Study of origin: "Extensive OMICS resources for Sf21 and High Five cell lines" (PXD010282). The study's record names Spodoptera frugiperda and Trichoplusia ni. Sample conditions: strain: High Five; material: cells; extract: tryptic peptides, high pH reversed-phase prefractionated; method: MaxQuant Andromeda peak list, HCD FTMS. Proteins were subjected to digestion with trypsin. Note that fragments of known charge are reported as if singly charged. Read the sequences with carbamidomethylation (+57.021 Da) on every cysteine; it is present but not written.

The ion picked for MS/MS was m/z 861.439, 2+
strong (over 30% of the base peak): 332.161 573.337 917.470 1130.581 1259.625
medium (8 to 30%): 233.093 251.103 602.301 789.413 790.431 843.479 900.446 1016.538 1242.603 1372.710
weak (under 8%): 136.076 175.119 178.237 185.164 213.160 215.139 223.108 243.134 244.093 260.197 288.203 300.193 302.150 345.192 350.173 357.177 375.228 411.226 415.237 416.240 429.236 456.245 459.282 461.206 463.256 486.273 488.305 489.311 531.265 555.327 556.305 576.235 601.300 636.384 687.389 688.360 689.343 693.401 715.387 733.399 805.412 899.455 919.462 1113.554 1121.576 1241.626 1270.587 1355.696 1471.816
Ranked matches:
* YSVLENVQTDPTSLR: very strong, 99%
Modifications: none | Molecular formula: C74H120N20O27 | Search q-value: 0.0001 | Residues whose order the peaks leave open: Y1-S2, P11-S13
Matched peaks: 573.337 = y5 | 917.470 = y8 | 1130.581 = y10 | 1259.625 = y11 | 332.161 = b3-H2O | 1016.538 = y9 | 1372.710 = y12 | 789.413 = y7 | 251.103 = b2 | 233.093 = b2-H2O | 900.446 = y8-NH3 | 1242.603 = y11-NH3 | 350.173 = b3 | 688.360 = y6 | 243.134 = internal LE | 136.076 = Y immonium | 175.119 = y1 | 1113.554 = y10-NH3 | 357.177 = internal LEN | 556.305 = y5-NH3 | 899.455 = y8-H2O | 223.108 = a2 | 213.160 = internal VL | 456.245 = internal VLEN | 805.412 = b7 | 185.164 = internal VL-CO | 288.203 = y2 | 300.193 = internal SVL | 244.093 = internal EN | 463.256 = b4 | 429.236 = internal SVLE | 555.327 = y5-H2O | 215.139 = internal LE-CO